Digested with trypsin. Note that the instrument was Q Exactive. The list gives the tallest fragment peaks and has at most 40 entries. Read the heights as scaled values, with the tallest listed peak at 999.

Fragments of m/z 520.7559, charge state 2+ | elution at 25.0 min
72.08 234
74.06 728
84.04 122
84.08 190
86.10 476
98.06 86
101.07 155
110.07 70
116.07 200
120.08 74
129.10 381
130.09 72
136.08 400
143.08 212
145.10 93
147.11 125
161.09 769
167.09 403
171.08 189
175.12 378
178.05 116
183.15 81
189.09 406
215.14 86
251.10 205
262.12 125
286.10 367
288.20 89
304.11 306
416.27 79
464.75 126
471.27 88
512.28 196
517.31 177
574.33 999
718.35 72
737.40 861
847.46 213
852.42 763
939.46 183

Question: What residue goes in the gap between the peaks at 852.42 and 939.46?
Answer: The residue matching the gap of 87.04 is serine (S), residue mass 87.03.

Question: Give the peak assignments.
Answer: 574.33 y5; 737.40 y6; 161.09 a2; 852.42 y7; 74.06 a1; 86.10 Imm-L/I; 189.09 b2; 136.08 Imm-Y; 175.12 y1; 286.10 b3-H2O; 304.11 b3; 171.08 b2-H2O; 939.46 y8; 517.31 y4; 101.07 Imm-Q; 84.04 Imm-Q-NH3; 288.20 y2; 416.27 y3

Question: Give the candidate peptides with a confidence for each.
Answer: {"TSDYGTQLR": "99%"}

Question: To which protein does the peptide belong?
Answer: Small ribosomal subunit protein uS4 (rpsD, A0A095ES79, Burkholderia cepacia), residues 49 to 57 (other genes whose proteins hold it: 1).

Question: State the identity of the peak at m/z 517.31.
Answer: m/z 517.31 is y4: the last 4 residues (TQLR), charge 1+.

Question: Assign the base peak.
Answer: The signal at m/z 574.33 corresponds to y5, namely the last 5 residues (GTQLR), charge 1+.